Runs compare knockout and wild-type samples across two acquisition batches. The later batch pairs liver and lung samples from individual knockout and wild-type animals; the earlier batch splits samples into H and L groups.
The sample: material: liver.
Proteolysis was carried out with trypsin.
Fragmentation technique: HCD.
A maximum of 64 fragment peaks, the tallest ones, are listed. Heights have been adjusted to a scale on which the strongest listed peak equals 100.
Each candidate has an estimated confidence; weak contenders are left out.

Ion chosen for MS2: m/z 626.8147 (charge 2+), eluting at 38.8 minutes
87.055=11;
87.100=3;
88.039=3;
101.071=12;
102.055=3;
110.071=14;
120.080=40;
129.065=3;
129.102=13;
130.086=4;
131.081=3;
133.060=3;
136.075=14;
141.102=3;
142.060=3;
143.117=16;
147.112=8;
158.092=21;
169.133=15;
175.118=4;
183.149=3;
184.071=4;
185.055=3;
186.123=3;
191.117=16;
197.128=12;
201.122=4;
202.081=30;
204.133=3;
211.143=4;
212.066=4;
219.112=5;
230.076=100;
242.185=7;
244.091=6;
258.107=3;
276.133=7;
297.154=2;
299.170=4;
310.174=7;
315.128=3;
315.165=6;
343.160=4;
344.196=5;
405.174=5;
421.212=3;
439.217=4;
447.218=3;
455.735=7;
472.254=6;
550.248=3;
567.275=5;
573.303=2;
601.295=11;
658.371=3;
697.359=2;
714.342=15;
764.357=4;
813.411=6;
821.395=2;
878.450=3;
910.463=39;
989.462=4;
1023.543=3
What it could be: {"[+57.0215]-GDIPVFQEYK": 0.60, "GD[+57.0215]IPVFQEYK": 0.10}
The doubt is over which residue is modified.
Neutral mass: 1251.615 Da
Interpreted peaks, assuming the first: a1 87.055, D immonium 88.039, Q immonium 101.071, E immonium 102.055, F immonium 120.080, y1-H2O 129.102, y1-NH3 130.086, Y immonium 136.075, y1 147.112, PV-CO internal 169.133, IP-CO internal 183.149, PV internal 197.128, a2 202.081, IP internal 211.143, b2-H2O 212.066, b2 230.076, QE internal 258.107, FQ internal 276.133, y2 310.174, a3 315.165, b3 343.160, PVF internal 344.196, FQE internal 405.174, y3 439.217, y7-NH3^2 447.218, y7^2 455.735, PVFQ internal 472.254, y4-NH3 550.248, y4 567.275, PVFQE internal 601.295, y5 714.342, PVFQEY internal 764.357, y6 813.411, y7 910.463, y8 1023.543